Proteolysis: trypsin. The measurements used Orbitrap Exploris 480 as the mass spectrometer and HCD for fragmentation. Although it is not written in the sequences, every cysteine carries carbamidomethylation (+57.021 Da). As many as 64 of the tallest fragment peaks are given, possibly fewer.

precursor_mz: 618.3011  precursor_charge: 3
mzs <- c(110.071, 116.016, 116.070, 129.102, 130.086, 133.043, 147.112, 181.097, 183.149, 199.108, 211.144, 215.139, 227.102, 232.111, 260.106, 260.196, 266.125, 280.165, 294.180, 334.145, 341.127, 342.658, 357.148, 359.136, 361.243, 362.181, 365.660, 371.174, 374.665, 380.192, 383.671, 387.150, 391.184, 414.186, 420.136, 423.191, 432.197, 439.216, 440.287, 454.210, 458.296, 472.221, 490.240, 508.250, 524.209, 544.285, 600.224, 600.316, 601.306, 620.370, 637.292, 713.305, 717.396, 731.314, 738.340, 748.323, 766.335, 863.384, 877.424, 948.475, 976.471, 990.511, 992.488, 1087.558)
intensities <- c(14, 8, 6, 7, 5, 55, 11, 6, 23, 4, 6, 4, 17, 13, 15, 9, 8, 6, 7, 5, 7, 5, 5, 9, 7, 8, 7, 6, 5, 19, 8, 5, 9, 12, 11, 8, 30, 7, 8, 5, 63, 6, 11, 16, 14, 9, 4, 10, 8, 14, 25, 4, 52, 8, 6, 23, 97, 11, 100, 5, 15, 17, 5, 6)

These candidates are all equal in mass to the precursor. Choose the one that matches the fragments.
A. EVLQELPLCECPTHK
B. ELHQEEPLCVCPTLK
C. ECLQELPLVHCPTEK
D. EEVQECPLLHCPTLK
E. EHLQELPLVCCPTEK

B, namely ELHQEEPLCVCPTLK.

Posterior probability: 0.99
Peak identities: 877.42 -> y7, 766.34 -> b6, 458.30 -> y4, 133.04 -> Imm-C(cam), 717.40 -> y6, 432.20 -> b7^2+, 637.29 -> b5, 183.15 -> PL-28 internal, 748.32 -> b6-18, 380.19 -> b3, 990.51 -> y8, 227.10 -> EP internal, 508.25 -> b4, 260.11 -> CV internal, 976.47 -> b8, 524.21 -> HQEE internal, 110.07 -> Imm-H, 232.11 -> CV-28 internal, 420.14 -> CVC internal, 147.11 -> y1, 863.38 -> b7, 490.24 -> b4-18, 600.32 -> y5-18, 260.20 -> y2, 359.14 -> CPT internal, 544.29 -> y9^2+, 423.19 -> b7-18^2+, 266.13 -> HQ internal, 440.29 -> y4-18, 601.31 -> y5-17, 383.67 -> b6^2+, 362.18 -> b3-18, 439.22 -> y7^2+, 361.24 -> y3, 341.13 -> CPT-18 internal, 129.10 -> y1-18, 211.14 -> PL internal, 472.22 -> CPTL internal, 738.34 -> a6, 1087.56 -> y9, 181.10 -> PT-18 internal, 371.17 -> PLC internal, 130.09 -> y1-17, 948.48 -> a8, 374.67 -> b6-18^2+, 387.15 -> QEE internal, 215.14 -> a2, 199.11 -> PT internal